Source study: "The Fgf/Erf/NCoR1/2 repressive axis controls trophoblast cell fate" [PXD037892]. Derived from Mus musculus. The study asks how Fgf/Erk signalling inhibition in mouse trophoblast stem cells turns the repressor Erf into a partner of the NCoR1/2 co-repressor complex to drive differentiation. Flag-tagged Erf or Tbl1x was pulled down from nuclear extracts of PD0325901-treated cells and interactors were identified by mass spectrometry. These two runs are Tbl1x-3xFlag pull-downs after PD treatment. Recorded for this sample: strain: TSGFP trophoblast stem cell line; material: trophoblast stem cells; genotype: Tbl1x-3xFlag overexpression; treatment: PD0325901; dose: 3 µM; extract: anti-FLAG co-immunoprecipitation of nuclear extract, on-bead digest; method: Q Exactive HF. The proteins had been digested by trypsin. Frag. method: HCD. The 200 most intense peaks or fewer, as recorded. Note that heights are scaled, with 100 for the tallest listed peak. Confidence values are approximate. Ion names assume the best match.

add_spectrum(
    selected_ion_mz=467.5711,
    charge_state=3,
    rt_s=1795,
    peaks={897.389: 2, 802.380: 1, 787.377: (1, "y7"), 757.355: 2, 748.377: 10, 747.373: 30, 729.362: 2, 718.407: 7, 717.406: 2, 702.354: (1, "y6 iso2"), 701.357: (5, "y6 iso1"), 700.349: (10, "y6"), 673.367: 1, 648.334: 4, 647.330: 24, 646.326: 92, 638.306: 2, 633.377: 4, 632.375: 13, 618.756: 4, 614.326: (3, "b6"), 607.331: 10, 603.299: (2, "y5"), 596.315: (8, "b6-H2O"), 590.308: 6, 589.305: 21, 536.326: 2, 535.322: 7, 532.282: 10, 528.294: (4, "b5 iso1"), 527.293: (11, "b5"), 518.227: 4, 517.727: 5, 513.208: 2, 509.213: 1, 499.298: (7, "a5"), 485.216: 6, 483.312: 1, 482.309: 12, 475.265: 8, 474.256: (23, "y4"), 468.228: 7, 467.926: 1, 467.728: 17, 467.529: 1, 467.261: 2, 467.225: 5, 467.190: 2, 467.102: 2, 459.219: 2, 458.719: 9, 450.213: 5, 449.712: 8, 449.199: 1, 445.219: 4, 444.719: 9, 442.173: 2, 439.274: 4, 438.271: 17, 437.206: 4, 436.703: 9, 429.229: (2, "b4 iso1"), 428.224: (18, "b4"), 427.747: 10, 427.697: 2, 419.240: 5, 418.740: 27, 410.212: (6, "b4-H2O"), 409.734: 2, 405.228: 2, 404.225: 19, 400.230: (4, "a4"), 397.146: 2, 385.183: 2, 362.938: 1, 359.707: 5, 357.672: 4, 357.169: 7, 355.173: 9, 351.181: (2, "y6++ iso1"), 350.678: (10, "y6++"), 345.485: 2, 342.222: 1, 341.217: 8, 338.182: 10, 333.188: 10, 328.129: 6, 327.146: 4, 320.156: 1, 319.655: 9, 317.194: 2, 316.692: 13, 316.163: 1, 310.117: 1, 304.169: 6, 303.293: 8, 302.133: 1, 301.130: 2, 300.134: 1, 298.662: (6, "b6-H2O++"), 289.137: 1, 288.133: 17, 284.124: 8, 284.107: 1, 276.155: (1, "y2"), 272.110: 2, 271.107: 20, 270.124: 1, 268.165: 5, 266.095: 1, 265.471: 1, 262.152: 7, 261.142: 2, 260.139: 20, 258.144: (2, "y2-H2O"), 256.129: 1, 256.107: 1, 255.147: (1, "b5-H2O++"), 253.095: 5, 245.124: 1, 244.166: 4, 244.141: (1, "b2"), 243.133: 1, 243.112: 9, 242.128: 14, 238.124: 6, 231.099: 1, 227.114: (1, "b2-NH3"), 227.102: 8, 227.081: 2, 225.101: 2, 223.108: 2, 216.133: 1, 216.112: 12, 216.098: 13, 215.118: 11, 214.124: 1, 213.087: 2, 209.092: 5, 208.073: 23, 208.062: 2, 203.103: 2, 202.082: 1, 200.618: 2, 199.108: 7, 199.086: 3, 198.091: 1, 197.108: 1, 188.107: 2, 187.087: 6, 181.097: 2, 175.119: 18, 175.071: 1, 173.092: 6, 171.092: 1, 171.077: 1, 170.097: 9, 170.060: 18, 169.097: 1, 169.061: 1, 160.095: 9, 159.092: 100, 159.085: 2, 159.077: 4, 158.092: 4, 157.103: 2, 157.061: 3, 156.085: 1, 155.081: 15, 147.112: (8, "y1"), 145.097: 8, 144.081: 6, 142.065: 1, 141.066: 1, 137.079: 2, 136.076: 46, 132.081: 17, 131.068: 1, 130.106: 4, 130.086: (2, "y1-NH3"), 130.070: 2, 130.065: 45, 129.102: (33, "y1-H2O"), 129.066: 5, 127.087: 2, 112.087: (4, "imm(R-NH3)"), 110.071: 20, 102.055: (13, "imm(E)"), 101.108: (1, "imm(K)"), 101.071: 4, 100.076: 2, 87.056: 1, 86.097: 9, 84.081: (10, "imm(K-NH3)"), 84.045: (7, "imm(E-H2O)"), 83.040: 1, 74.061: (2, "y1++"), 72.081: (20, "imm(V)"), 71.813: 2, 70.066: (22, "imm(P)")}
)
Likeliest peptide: RSPSVSSPEPTEK [90%]
Modifications: none; Molecular formula: C58H97N17O23; Calculated monoisotopic mass: 1399.6943 Da; Error: -2.0 ppm; Backbone bonds with an ion: 9 of 12; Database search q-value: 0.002; Protein: Serine/arginine repetitive matrix protein 2 (Srrm2, Q8BTI8); Protein positions: 1682-1694; Neutral mass: 1399.691 Da